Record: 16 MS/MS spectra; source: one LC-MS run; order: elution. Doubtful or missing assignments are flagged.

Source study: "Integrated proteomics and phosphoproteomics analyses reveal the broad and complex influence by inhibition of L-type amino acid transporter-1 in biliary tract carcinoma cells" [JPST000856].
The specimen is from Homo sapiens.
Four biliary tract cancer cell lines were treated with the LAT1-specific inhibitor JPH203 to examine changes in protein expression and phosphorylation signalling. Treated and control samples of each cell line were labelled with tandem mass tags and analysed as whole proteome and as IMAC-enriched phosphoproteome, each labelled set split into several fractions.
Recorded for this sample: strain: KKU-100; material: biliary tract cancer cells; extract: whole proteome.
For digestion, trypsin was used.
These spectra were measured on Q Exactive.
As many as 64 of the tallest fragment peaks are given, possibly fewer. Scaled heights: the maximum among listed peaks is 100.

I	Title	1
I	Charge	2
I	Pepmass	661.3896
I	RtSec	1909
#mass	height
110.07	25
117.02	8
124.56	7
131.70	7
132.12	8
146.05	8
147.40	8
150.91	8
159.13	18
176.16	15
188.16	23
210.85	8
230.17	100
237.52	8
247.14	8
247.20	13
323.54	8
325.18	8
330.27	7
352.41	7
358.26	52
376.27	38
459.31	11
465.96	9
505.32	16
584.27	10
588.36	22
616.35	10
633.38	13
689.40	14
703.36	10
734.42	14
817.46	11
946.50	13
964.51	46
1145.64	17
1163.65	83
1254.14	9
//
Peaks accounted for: 230.17 cleaved tag | 330.27 a1 | 358.26 b1 | 376.27 y1 | 459.31 b2 | 505.32 y2 | 588.36 b3 | 616.35 y3-NH3 | 633.38 y3 | 689.40 b4 | 734.42 y4 | 817.46 b5 | 946.50 b6 | 964.51 y6
Peptide: (tmt)-KTETQEK(tmt) [medium, 80%]; alternatively K(tmt)TETQEK(tmt) [very low, 10%]
Localization is not certain.

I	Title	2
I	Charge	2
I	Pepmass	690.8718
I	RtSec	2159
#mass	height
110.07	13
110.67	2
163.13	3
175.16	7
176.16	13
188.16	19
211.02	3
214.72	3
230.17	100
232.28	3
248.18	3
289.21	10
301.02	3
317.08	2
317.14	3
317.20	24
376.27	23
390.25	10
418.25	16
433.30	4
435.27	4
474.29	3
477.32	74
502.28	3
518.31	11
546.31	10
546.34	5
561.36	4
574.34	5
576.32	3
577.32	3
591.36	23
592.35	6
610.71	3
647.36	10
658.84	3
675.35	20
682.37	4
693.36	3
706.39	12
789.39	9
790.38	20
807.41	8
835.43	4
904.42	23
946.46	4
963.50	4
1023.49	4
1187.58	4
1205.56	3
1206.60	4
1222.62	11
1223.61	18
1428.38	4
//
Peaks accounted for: 230.17 cleaved tag | 289.21 a1 | 317.20 b1 | 376.27 y1 | 390.25 a2 | 418.25 b2 | 477.32 y2 | 518.31 a3 | 546.31 b3 | 574.34 y3-H2O | 592.35 y3 | 647.36 a4 | 675.35 b4 | 706.39 y4 | 789.39 b5 | 835.43 y5 | 904.42 b6 | 946.46 y6-NH3 | 963.50 y6
Peptide: (tmt)-STQENN(deam)TK(tmt) [medium, 80%]; alternatively (tmt)-STQEN(deam)NTK(tmt) [very low, 20%]
Localization is not certain.

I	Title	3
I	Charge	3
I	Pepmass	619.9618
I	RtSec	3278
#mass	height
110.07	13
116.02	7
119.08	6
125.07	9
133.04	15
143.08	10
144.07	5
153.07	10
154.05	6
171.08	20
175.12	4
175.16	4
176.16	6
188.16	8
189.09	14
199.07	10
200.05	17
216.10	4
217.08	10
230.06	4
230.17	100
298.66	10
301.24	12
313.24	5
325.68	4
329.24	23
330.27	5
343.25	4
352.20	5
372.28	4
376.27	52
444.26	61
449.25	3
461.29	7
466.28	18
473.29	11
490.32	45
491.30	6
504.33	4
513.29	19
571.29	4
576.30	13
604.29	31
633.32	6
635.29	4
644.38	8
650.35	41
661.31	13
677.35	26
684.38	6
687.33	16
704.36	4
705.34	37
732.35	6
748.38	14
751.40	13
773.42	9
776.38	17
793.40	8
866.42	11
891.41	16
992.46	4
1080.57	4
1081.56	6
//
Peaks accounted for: 133.04 C(cam) immonium | 189.09 internal N(deam)T-CO | 199.07 internal N(deam)T-H2O | 217.08 internal N(deam)T | 230.17 cleaved tag | 301.24 a1 | 325.68 y3++ | 329.24 b1 | 376.27 y1 | 444.26 b2 | 473.29 y2-NH3 | 490.32 y2 | 576.30 a3 | 604.29 b3 | 633.32 y3-NH3 | 650.35 y3 | 677.35 a4 | 687.33 b4-H2O | 705.34 b4 | 748.38 a5 | 751.40 y4 | 776.38 b5 | 866.42 y5 | 891.41 b6 | 992.46 b7
Peptide: (tmt)-VDC(cam)TAN(deam)TN(deam)TC(cam)NK(tmt) [high, 99%]
Modified residues: a TMT 6/10/11-plex tag on the N-terminus, carbamidomethylation on C3, deamidation on N6, deamidation on N8, carbamidomethylation on C10 and a TMT 6/10/11-plex tag on K12 | Backbone bonds with an ion: 11 of 11

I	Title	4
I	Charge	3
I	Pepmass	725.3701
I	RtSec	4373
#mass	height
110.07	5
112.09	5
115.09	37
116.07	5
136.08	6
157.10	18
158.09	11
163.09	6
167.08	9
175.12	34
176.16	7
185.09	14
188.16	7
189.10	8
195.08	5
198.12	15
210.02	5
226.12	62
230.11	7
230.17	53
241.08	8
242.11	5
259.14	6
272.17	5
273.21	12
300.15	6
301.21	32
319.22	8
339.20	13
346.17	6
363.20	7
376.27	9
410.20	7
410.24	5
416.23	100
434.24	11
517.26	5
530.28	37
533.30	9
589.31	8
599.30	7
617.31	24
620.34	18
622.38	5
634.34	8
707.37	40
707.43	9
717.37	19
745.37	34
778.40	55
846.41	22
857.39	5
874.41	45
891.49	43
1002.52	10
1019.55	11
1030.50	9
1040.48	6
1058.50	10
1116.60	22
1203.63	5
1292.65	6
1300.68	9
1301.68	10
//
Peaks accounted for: 112.09 R-NH3 immonium | 157.10 internal PS-CO | 158.09 y1-NH3 | 167.08 internal PS-H2O | 175.12 y1 | 185.09 internal PS | 198.12 internal PQ-CO | 226.12 internal PQ | 230.17 cleaved tag | 259.14 y2-NH3 | 273.21 a1 | 301.21 b1 | 339.20 internal PQL | 346.17 y3-NH3 | 363.20 y3 | 410.20 internal PSPQ | 410.24 internal PQLA | 416.23 b2 | 434.24 y4 | 530.28 b3 | 533.30 y5 | 589.31 a4 | 599.30 b4-H2O | 617.31 b4 | 620.34 y6 | 707.37 y7 | 717.37 a5 | 745.37 b5 | 778.40 y8 | 846.41 a6 | 857.39 b6-NH3 | 874.41 b6 | 891.49 y9 | 1002.52 y10-NH3 | 1019.55 y10 | 1030.50 a8 | 1040.48 b8-H2O | 1058.50 b8 | 1116.60 y11 | 1203.63 y12 | 1300.68 y13 | 1301.68 y13 isotope
Peptide: (tmt)-AN(deam)NSQEPSPQLASSVASTR [fairly high, 95%]
Modified residues: a TMT 6/10/11-plex tag on the N-terminus and deamidation on N2 | Backbone bonds with an ion: 17 of 18

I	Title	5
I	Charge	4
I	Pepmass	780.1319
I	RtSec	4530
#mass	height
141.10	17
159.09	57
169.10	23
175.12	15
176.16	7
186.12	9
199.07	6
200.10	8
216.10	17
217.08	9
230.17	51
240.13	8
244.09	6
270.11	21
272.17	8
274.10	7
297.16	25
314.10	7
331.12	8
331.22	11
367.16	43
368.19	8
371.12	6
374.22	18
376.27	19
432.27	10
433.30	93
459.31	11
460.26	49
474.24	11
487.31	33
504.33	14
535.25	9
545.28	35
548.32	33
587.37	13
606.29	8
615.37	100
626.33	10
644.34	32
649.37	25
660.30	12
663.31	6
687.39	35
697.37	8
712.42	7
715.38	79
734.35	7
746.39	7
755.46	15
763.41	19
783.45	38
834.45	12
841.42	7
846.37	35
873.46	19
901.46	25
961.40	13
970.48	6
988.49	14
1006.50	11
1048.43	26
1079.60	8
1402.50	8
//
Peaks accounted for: 175.12 y1 | 230.17 cleaved tag | 240.13 internal APA | 244.09 internal DAG | 270.11 internal PGD | 297.16 internal QPA | 367.16 internal PPGD | 368.19 internal APAQ | 374.22 b2 | 459.31 a3 | 474.24 y6 | 487.31 b3 | 535.25 internal PPGDPA | 545.28 y7 | 587.37 a4 | 615.37 b4 | 660.30 y8 | 712.42 b5 | 755.46 a6 | 783.45 b6 | 846.37 y10 | 961.40 y11 | 1048.43 y12 | 1079.60 b9
Peptide: (tmt)-GSLQPAPAQPPGDPAAQASVSN(deam)GEDAGGGAGR [fairly high, 90%]
Modified residues: a TMT 6/10/11-plex tag on the N-terminus and deamidation on N22 | Backbone bonds with an ion: 13 of 31

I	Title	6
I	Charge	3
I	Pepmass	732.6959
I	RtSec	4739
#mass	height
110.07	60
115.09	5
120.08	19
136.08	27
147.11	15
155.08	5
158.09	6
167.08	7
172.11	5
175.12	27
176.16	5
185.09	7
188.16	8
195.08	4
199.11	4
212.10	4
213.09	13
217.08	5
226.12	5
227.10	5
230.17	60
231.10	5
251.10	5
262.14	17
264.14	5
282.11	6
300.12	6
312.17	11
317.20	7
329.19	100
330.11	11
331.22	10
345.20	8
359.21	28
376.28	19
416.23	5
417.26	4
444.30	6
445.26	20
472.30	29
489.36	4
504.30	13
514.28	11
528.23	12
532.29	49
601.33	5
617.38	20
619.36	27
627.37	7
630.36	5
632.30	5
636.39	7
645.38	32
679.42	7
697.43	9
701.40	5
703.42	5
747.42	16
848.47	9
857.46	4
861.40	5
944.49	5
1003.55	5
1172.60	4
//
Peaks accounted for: 136.08 Y immonium | 158.09 y1-NH3 | 175.12 y1 | 230.17 cleaved tag | 282.11 internal PN(deam)S-H2O | 300.12 internal PN(deam)S | 312.17 y3-NH3 | 317.20 b1 | 329.19 y3 | 417.26 a2 | 445.26 b2 | 504.30 a3 | 514.28 b3-H2O | 528.23 internal PN(deam)SLD | 532.29 b3 | 617.38 a4 | 627.37 b4-H2O | 632.30 y6 | 645.38 b4 | 857.46 b6 | 861.40 y8 | 944.49 b7 | 1172.60 b9
Peptide: (tmt)-SQSLPN(deam)SLDYTQTSDPGR [fairly high, 90%]
Modified residues: a TMT 6/10/11-plex tag on the N-terminus and deamidation on N6 | Backbone bonds with an ion: 11 of 17

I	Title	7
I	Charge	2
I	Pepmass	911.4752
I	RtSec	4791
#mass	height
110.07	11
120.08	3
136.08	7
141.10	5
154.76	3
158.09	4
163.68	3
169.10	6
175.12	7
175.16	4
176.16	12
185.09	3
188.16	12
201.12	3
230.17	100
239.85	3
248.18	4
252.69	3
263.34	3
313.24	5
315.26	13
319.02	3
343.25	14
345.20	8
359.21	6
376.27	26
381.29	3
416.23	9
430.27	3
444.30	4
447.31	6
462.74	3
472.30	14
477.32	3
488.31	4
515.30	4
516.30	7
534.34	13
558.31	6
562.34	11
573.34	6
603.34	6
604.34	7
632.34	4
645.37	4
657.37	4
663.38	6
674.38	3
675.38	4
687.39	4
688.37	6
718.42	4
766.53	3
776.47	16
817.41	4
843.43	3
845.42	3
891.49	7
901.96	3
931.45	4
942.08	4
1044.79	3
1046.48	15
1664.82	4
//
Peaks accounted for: 230.17 cleaved tag | 315.26 a1 | 343.25 b1 | 376.27 y1 | 444.30 a2 | 447.31 y2 | 472.30 b2 | 534.34 y3 | 573.34 b3 | 645.37 y4-H2O | 663.38 y4 | 688.37 b4 | 776.47 y5 | 817.41 b5 | 891.49 y6 | 931.45 b6 | 1046.48 b7
Peptide: (tmt)-IETN(deam)ENN(deam)LESAK(tmt) [fairly high, 90%]; alternatively (tmt)-IETNEN(deam)N(deam)LESAK(tmt) [very low, 5%]
Localization is not certain.
Modified residues: a TMT 6/10/11-plex tag on the N-terminus, deamidation on N4, deamidation on N7 and a TMT 6/10/11-plex tag on K12 | Backbone bonds with an ion: 11 of 11

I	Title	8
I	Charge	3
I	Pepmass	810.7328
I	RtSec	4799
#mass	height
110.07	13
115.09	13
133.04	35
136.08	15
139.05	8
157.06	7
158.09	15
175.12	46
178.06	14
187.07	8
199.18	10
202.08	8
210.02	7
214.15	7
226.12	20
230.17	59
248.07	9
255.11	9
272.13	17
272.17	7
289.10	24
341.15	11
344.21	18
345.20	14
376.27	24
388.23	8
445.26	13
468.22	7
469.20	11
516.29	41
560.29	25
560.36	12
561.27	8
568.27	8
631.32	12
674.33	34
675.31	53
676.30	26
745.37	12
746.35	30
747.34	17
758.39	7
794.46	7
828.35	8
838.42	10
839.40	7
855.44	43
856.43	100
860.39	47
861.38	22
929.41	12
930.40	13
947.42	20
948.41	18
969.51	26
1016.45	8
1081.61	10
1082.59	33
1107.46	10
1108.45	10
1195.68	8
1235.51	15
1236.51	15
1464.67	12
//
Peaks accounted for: 133.04 C(cam) immonium | 158.09 y1-NH3 | 175.12 y1 | 187.07 internal DA | 202.08 internal NS | 226.12 internal PQ | 230.17 cleaved tag | 248.07 internal SC(cam) | 272.13 y2-NH3 | 289.10 internal C(cam)Q | 341.15 internal PQN(deam) | 344.21 b1 | 388.23 y3 | 445.26 b2 | 469.20 internal PQN(deam)Q | 516.29 y4 | 560.29 b3 | 568.27 internal PQN(deam)QV | 631.32 y5 | 675.31 b4 | 746.35 b5 | 839.40 y7-NH3 | 856.43 y7 | 860.39 b6 | 929.41 b7-H2O | 930.40 b7-NH3 | 947.42 b7 | 969.51 y8 | 1082.59 y9 | 1107.46 b8 | 1195.68 y10 | 1235.51 b9 | 1236.51 b9 isotope
Peptide: (tmt)-NTN(deam)DANSC(cam)QIIIPQN(deam)QVNR [fairly high, 90%]; alternatively (tmt)-N(deam)TNDANSC(cam)QIIIPQN(deam)QVNR [very low, 5%]
Localization is not certain.
Modified residues: a TMT 6/10/11-plex tag on the N-terminus, deamidation on N3, carbamidomethylation on C8 and deamidation on N15 | Backbone bonds with an ion: 16 of 18

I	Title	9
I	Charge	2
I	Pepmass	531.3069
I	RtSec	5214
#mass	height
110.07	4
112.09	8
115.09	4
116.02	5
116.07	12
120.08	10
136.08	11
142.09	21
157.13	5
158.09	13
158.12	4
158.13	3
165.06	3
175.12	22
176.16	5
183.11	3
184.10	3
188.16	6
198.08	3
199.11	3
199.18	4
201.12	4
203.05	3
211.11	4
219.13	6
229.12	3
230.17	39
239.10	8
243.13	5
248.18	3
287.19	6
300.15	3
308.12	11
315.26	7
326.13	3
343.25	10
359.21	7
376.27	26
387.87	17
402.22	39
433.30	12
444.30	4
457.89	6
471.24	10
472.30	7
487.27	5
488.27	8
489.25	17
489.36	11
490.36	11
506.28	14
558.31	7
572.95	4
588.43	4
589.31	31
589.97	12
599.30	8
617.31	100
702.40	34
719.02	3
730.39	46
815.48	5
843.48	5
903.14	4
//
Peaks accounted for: 201.12 y2-H2O | 219.13 y2 | 230.17 cleaved tag | 287.19 b1 | 402.22 b2 | 471.24 b3-H2O | 489.25 b3 | 589.31 a4 | 599.30 b4-H2O | 617.31 b4 | 702.40 a5 | 730.39 b5 | 815.48 a6 | 843.48 b6
Peptide: (tmt)-GN(deam)SQLLLS [high, 99%]
Modified residues: a TMT 6/10/11-plex tag on the N-terminus and deamidation on N2 | Backbone bonds with an ion: 6 of 7

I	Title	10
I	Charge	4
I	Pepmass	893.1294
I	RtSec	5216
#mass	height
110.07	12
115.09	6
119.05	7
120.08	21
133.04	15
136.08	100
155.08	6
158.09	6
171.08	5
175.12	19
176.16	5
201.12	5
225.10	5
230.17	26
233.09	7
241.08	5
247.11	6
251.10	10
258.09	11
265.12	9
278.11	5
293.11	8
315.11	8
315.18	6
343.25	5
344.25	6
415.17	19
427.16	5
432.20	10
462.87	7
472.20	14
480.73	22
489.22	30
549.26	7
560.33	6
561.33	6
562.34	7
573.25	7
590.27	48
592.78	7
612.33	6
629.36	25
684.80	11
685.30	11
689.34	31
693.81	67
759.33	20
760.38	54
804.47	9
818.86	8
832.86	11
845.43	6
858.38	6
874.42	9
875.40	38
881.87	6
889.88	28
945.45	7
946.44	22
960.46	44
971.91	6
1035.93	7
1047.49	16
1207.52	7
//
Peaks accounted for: 110.07 H immonium | 120.08 F immonium | 133.04 C(cam) immonium | 136.08 Y immonium | 155.08 internal GP | 158.09 y1-NH3 | 175.12 y1 | 201.12 internal VT | 225.10 internal HS | 230.17 cleaved tag | 258.09 internal PC(cam) | 265.12 internal YE-CO | 278.11 internal NY | 293.11 internal YE | 315.11 internal GPC(cam) | 315.18 b3++ | 415.17 y3-NH3 | 427.16 internal DHSS | 432.20 y3 | 462.87 b10+++ | 472.20 y4-NH3 | 480.73 b6++ | 489.22 y4 | 549.26 b7++ | 573.25 y5-NH3 | 590.27 y5 | 592.78 b8++ | 612.33 b3-NH3 | 629.36 b3 | 684.80 b10-H2O++ | 685.30 b10-NH3++ | 689.34 y6 | 693.81 b10++ | 759.33 b11++ | 760.38 y7 | 832.86 b12++ | 845.43 b5 | 858.38 y8-NH3 | 875.40 y8 | 889.88 b13++ | 946.44 y9 | 960.46 b6 | 1035.93 b15++ | 1047.49 y10 | 1207.52 y11
Peptide: (tmt)-RQDSEDHSSDMFNYEEYC(cam)TAN(deam)AVTGPC(cam)R [high, 98%]
Modified residues: a TMT 6/10/11-plex tag on the N-terminus, carbamidomethylation on C18, deamidation on N21 and carbamidomethylation on C27 | Backbone bonds with an ion: 20 of 27

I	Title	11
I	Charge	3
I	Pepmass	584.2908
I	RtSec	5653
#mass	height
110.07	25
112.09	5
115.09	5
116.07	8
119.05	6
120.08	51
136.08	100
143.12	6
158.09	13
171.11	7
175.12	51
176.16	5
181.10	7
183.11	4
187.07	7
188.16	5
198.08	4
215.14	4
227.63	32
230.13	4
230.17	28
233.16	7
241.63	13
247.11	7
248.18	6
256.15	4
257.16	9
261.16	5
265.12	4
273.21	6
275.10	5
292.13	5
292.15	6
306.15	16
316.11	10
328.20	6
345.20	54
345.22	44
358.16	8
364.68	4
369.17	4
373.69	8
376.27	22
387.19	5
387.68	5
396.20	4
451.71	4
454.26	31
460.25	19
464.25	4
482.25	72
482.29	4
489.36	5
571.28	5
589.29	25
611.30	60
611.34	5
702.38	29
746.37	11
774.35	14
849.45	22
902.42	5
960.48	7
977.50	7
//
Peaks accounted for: 110.07 H immonium | 112.09 R-NH3 immonium | 120.08 F immonium | 136.08 Y immonium | 143.12 internal AV-CO | 158.09 y1-NH3 | 171.11 internal AV | 175.12 y1 | 187.07 internal DA | 230.17 cleaved tag | 233.16 internal FL-CO | 241.63 b2++ | 257.16 y2-NH3 | 261.16 internal FL | 292.13 internal YQ | 306.15 b3++ | 316.11 internal EDA | 328.20 y3-NH3 | 345.20 b1 | 345.22 y3 | 358.16 internal LED | 387.68 b4++ | 451.71 b5++ | 454.26 a2 | 460.25 y4 | 464.25 b2-H2O | 482.25 b2 | 571.28 y5-H2O | 589.29 y5 | 611.30 b3 | 702.38 y6 | 746.37 a4 | 774.35 b4 | 849.45 y7 | 902.42 b5 | 960.48 y8-NH3 | 977.50 y8
Peptide: (tmt)-DHQ(deam)YQFLEDAVR [high, 99%]
Modified residues: a TMT 6/10/11-plex tag on the N-terminus and deamidation on Q3 | Backbone bonds with an ion: 10 of 11

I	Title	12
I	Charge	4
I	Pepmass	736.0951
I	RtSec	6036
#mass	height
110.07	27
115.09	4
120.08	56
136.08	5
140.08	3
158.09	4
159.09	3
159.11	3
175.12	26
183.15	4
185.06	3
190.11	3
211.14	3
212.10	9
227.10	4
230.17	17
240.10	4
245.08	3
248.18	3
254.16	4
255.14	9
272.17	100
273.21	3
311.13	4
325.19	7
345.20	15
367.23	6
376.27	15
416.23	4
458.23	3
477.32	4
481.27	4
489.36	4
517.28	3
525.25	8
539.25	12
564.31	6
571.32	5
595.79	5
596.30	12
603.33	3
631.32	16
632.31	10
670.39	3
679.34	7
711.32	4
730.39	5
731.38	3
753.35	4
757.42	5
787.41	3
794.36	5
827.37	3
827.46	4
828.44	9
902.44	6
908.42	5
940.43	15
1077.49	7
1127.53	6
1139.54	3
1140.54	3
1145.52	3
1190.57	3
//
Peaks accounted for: 110.07 H immonium | 120.08 F immonium | 158.09 y1-NH3 | 159.09 W immonium | 175.12 y1 | 230.17 cleaved tag | 254.16 y2-H2O | 255.14 y2-NH3 | 272.17 y2 | 367.23 b1 | 458.23 y4 | 481.27 b2 | 539.25 b7++ | 571.32 y5 | 595.79 b8++ | 596.30 b3 | 670.39 y6 | 711.32 b4 | 753.35 b10++ | 757.42 y7 | 794.36 b5-H2O | 940.43 b6 | 1077.49 b7 | 1190.57 b8
Peptide: (tmt)-HNN(deam)DTQHIWESDSNEFSVIADPR [fairly high, 95%]
Modified residues: a TMT 6/10/11-plex tag on the N-terminus and deamidation on N3 | Backbone bonds with an ion: 14 of 22

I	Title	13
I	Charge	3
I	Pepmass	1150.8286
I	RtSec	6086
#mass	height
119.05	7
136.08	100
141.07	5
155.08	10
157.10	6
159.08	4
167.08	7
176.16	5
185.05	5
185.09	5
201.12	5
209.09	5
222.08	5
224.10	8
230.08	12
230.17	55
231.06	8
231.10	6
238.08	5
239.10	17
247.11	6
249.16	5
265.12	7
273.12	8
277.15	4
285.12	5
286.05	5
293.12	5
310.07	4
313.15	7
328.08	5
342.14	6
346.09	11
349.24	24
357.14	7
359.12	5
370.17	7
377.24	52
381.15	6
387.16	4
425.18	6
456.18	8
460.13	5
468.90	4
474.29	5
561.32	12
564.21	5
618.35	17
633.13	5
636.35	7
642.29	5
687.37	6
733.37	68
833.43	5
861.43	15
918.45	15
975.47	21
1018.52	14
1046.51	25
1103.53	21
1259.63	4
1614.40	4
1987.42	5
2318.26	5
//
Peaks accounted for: 136.08 Y immonium | 141.07 internal GT-H2O | 155.08 internal GP | 157.10 internal PS-CO | 159.08 internal GT | 167.08 internal PS-H2O | 185.09 internal PS | 230.08 internal DN | 230.17 cleaved tag | 231.06 internal DD | 231.10 internal TE | 239.10 y2 | 247.11 internal YT-H2O | 249.16 internal LY-CO | 265.12 internal YT | 273.12 internal SQG | 277.15 internal LY | 313.15 internal PSQ | 346.09 internal DDD | 349.24 a1 | 357.14 internal PSGN(deam) | 359.12 internal EDN | 370.17 internal GPSQ | 377.24 b1 | 460.13 internal DNDD | 474.29 b2 | 561.32 b3 | 618.35 b4 | 733.37 b5 | 833.43 a6 | 861.43 b6 | 918.45 b7 | 975.47 b8 | 1018.52 a9 | 1046.51 b9 | 1103.53 b10
Peptide: (tmt)-FPSGN(deam)QGGAGPSQGSGGGTGGSVYTEDNDDDLYG [fairly high, 90%]
Modified residues: a TMT 6/10/11-plex tag on the N-terminus and deamidation on N5 | Backbone bonds with an ion: 11 of 33

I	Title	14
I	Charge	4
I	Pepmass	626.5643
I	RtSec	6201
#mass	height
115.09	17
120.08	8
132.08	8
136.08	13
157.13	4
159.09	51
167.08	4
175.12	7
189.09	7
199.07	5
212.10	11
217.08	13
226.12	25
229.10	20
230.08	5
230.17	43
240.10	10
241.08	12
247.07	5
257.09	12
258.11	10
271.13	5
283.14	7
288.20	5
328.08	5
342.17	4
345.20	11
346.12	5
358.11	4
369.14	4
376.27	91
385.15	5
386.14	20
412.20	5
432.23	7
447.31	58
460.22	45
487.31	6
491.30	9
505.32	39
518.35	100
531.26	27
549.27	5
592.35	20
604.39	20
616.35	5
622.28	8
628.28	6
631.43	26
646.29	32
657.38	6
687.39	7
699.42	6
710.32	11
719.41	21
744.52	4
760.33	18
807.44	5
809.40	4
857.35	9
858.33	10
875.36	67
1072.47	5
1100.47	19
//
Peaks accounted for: 159.09 W immonium | 189.09 internal SE-CO | 199.07 internal SE-H2O | 217.08 internal SE | 226.12 internal PQ | 230.08 internal N(deam)N | 230.17 cleaved tag | 240.10 internal EQ-H2O | 258.11 internal EQ | 345.20 b1 | 346.12 internal SEE | 376.27 y1 | 412.20 internal PQW | 432.23 a2 | 447.31 y2 | 460.22 b2 | 518.35 y3 | 531.26 b3 | 628.28 b4-H2O | 631.43 y4 | 646.29 b4 | 744.52 y5 | 760.33 b5 | 857.35 b6-H2O | 858.33 b6-NH3 | 875.36 b6 | 1072.47 a8 | 1100.47 b8
Peptide: (tmt)-DDAN(deam)NDPQWSEEQLIAAK(tmt) [fairly high, 95%]
Modified residues: a TMT 6/10/11-plex tag on the N-terminus, deamidation on N4 and a TMT 6/10/11-plex tag on K18 | Backbone bonds with an ion: 12 of 17

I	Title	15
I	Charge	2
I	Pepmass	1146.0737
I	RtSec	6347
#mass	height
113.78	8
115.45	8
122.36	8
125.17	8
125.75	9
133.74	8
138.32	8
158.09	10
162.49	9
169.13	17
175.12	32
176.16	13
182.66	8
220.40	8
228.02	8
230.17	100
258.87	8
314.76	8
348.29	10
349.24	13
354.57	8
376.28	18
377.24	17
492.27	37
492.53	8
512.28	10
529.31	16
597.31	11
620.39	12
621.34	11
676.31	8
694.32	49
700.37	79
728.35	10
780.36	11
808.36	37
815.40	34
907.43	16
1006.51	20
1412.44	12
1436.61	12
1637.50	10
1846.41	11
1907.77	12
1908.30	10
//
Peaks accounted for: 158.09 y1-NH3 | 175.12 y1 | 230.17 cleaved tag | 349.24 a1 | 377.24 b1 | 492.27 b2 | 512.28 y5-NH3 | 529.31 y5 | 676.31 b4-H2O | 694.32 b4 | 700.37 y7 | 808.36 b5 | 815.40 y8 | 907.43 b6 | 1006.51 b7
Peptide: (tmt)-FDSN(deam)NVVLIEDN(deam)GNPVGTR [high, 98%]
Modified residues: a TMT 6/10/11-plex tag on the N-terminus, deamidation on N4 and deamidation on N12 | Backbone bonds with an ion: 10 of 18

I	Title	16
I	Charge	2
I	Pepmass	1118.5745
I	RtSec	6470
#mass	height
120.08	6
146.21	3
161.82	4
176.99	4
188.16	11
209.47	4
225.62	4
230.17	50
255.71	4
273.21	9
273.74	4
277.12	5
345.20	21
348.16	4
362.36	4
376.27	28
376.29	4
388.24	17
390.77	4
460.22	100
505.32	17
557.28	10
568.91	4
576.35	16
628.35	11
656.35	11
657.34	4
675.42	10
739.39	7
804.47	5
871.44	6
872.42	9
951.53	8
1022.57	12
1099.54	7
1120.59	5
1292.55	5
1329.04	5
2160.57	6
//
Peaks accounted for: 120.08 F immonium | 230.17 cleaved tag | 277.12 internal FE | 345.20 b1 | 376.27 y1 | 460.22 b2 | 505.32 y2 | 557.28 b3 | 576.35 y3 | 628.35 a4 | 656.35 b4 | 675.42 y4 | 739.39 b5-H2O | 804.47 y5 | 871.44 b6 | 951.53 y6 | 1022.57 y7 | 1099.54 b8
Peptide: (tmt)-DDPVTNLN(deam)N(deam)AFEVAEK(tmt) [medium, 65%]; alternatively (tmt)-DDPVTN(deam)LNN(deam)AFEVAEK(tmt) [very low, 30%]
Localization is not certain.